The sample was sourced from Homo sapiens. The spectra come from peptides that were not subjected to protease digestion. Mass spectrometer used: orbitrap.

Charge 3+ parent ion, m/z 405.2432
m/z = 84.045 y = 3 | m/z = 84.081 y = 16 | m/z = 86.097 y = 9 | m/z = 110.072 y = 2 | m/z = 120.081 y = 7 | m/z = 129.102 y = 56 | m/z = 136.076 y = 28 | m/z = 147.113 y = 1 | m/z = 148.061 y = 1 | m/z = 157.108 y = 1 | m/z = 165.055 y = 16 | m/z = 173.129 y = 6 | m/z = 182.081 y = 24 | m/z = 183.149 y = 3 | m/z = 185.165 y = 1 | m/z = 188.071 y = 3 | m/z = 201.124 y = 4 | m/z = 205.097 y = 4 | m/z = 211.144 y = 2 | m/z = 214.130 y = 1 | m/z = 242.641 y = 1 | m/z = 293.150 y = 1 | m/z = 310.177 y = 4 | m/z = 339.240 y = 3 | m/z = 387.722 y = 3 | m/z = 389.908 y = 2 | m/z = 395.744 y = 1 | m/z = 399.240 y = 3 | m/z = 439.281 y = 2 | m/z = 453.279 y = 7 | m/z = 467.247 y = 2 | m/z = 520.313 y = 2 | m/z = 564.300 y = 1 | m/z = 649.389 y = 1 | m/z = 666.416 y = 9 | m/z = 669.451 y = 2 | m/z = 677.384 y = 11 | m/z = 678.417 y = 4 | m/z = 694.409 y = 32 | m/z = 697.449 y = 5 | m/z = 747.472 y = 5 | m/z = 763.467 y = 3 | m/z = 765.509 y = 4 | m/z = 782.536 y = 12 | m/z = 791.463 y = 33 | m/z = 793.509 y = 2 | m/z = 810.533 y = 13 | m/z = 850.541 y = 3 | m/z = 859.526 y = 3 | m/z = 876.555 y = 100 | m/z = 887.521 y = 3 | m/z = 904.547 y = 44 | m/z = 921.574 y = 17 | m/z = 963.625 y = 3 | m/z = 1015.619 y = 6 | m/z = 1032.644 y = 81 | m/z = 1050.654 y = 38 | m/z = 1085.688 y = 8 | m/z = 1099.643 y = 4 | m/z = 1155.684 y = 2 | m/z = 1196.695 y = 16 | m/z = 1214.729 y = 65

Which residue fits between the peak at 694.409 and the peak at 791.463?
Measured gap 97.054 versus residue mass 97.053: a match to proline (P).

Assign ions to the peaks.
84.081 K-NH3 immonium; 86.097 L/I immonium; 136.076 Y immonium; 157.108 b2(2+); 182.081 y1; 214.130 b3(2+); 242.641 b4(2+); 293.150 y2-NH3; 310.177 y2; 339.240 internal PLK; 387.722 b7-NH3(2+); 399.240 parent-H2O(3+); 467.247 b4-NH3; 520.313 y4; 564.300 b5-NH3; 666.416 a6; 677.384 b6-NH3; 694.409 b6; 763.467 a7; 791.463 b7; 876.555 a8; 887.521 b8-NH3; 904.547 b8; 1015.619 b9-NH3; 1032.644 b9

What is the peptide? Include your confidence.
RRNGPLPLKY 0.99

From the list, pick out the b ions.
b2, b3, b4, b6, b7, b8 and b9.

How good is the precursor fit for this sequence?
Since the calculated m/z is 405.2437, the error works out to -1.1 ppm.

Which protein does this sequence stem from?
Polycomb complex protein BMI-1 (BMI1, P35226), residues 216 to 225 (not unique: other genes encoding it, 1).